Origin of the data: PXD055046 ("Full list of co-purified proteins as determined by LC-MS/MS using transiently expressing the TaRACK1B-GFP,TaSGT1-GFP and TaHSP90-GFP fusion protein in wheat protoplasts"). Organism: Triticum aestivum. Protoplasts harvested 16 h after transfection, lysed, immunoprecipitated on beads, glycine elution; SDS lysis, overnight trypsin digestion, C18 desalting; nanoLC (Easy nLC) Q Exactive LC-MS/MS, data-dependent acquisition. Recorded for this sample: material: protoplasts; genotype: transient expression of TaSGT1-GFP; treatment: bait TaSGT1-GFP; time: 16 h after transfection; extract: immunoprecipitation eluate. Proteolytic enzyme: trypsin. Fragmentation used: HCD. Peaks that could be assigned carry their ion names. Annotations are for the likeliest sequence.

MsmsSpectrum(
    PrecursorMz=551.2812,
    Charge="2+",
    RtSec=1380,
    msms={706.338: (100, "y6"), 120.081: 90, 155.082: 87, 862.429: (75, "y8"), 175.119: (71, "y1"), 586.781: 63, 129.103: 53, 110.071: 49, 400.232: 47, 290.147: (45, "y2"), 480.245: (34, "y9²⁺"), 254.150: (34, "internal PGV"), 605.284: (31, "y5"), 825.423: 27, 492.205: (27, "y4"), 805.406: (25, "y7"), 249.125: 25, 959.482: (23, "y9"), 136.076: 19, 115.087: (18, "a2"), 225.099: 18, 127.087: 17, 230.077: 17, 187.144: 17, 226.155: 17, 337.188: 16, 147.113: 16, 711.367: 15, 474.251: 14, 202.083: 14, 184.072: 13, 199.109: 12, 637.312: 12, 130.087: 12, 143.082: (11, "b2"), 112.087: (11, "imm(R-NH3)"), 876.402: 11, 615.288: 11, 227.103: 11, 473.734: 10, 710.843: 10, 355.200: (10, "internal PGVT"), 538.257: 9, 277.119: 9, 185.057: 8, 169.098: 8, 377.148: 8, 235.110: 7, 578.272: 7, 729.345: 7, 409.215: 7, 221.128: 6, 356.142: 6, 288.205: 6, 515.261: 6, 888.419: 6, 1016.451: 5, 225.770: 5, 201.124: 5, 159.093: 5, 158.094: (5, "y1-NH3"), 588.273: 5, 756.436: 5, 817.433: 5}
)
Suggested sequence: AAPGVTISDDR
Conf.: firm
PTMs: none | Formula: C45H76N14O18 | Theoretical neutral mass: 1100.5462 Da | Error: +1.5 ppm | Observed mass: 1100.548 Da | Order not fixed by the main ion series: S8-D9